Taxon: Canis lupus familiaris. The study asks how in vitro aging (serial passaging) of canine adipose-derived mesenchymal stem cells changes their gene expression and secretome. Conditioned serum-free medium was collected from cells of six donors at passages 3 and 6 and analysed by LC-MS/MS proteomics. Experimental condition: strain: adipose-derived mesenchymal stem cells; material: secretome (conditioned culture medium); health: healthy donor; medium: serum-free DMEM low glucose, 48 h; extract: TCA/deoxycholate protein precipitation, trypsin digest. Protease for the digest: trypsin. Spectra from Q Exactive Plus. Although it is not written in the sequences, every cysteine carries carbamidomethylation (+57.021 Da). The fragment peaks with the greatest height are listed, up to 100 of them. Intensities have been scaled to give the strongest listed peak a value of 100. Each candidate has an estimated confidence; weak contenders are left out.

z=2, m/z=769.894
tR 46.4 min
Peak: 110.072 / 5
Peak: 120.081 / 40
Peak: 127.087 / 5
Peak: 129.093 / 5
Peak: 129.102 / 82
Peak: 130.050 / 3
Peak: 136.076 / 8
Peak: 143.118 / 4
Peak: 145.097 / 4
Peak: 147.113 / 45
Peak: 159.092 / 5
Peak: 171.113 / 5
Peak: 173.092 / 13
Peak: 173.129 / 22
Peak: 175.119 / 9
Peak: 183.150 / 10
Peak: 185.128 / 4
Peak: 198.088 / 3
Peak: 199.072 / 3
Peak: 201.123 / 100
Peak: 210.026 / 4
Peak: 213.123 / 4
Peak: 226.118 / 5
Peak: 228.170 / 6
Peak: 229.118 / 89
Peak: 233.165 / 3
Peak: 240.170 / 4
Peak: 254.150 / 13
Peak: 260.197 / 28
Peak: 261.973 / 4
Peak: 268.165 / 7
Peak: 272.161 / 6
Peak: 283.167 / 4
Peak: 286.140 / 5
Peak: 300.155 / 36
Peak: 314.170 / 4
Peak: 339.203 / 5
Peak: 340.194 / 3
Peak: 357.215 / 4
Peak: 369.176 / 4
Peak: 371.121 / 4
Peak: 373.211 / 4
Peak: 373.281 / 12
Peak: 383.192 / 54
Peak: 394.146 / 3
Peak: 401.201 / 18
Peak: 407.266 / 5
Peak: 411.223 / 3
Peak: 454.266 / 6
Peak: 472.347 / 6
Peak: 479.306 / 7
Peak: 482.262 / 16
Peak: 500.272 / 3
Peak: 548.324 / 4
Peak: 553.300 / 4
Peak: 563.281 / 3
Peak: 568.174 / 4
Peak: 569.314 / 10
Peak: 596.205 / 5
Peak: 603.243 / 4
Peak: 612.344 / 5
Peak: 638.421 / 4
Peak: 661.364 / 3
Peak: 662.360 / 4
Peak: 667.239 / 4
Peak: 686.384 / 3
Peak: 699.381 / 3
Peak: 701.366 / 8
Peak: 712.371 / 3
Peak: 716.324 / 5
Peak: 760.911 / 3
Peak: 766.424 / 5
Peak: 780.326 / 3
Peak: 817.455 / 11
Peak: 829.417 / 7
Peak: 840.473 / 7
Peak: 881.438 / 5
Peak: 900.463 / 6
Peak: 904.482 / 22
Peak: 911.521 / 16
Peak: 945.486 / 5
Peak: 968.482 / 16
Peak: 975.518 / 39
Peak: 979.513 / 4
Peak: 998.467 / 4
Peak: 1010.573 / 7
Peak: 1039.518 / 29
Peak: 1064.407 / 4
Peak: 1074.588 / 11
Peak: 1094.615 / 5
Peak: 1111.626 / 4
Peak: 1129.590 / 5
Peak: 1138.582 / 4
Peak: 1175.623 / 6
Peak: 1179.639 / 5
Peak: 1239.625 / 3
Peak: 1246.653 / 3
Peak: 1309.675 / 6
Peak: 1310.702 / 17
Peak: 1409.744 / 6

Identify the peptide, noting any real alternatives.
DLATVASDM(ox)M(ox)VLLK
Conf.: almost certain
Lower-ranked matches: n/a

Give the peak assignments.
129.102 (y1-H2O), 143.118 (internal VA-CO), 145.097 (internal AT-CO), 147.113 (y1), 171.113 (internal VA), 173.092 (internal AT), 185.128 (internal LA), 201.123 (a2), 229.118 (b2), 260.197 (y2), 272.161 (a3), 300.155 (b3), 373.211 (a4), 373.281 (y3), 383.192 (b4-H2O), 394.146 (internal M(ox)M(ox)V), 401.201 (b4), 472.347 (y4), 482.262 (b5-H2O), 500.272 (b5), 553.300 (b6-H2O), 712.371 (y13 2+), 766.424 (y6), 881.438 (y7), 904.482 (y8-CH4SO), 968.482 (y8), 975.518 (y9-CH4SO), 1039.518 (y9), 1074.588 (y10-CH4SO), 1138.582 (y10), 1239.625 (y11)

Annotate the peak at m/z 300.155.
The peak at m/z 300.155 belongs to b3, i.e. the first 3 residues (DLA), charge 1+.